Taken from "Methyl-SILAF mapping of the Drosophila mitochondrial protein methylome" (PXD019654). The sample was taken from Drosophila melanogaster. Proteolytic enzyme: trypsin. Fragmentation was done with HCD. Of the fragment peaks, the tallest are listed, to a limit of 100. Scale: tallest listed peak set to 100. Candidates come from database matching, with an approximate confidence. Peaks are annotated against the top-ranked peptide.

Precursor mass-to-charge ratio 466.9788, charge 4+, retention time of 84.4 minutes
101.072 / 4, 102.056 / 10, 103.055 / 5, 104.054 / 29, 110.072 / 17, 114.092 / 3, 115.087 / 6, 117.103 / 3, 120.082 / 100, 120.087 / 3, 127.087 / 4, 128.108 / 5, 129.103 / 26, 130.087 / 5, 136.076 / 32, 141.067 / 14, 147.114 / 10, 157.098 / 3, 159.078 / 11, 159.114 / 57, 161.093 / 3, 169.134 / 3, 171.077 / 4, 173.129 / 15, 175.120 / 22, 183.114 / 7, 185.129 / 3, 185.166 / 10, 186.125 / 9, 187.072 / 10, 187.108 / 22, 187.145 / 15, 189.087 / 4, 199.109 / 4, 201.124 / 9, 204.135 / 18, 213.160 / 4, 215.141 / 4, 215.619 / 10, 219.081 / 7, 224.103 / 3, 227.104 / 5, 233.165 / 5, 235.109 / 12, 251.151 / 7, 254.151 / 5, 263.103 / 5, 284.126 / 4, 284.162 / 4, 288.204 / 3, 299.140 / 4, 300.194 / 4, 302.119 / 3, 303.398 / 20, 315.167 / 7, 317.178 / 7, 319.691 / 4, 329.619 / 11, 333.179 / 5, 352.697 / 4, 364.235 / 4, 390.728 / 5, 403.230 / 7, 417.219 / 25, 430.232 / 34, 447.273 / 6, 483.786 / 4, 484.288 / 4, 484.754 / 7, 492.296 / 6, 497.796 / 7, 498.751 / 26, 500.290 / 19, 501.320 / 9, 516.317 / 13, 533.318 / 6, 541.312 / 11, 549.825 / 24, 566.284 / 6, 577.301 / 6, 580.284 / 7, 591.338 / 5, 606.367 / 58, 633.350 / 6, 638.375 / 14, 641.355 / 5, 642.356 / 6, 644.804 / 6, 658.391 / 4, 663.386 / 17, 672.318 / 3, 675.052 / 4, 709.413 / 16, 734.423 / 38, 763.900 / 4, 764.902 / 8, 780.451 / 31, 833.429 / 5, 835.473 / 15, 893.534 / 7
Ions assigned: 147.114 is y1 | 204.135 is y2 | 333.179 is y3 | 430.232 is y4 | 215.619 is y4++ | 577.301 is y5 | 633.350 is b5 | 317.178 is b5++ | 352.697 is b6++ | 833.429 is b7 | 417.219 is b7++ | 498.751 is b8++ | 580.284 is b9++ | 644.804 is b10++ | 129.103 is y1-H2O | 130.087 is y1-NH3 | 186.125 is y2-H2O | 187.108 is y2-NH3 | 315.167 is y3-H2O | 102.056 is a1 | 284.126 is int PEG | 110.072 is imm. H | 120.082 is imm. F | 136.076 is imm. Y
Rank 1: ERLPHAEYYEFPEGK
Chance of being right: 99%
Elemental formula: C86H121N21O26 | Matched intensity: 35% | Bonds covered: 10 of 14 | Measured neutral mass: 1863.886 Da | Order not fixed by the main ion series: E1-H5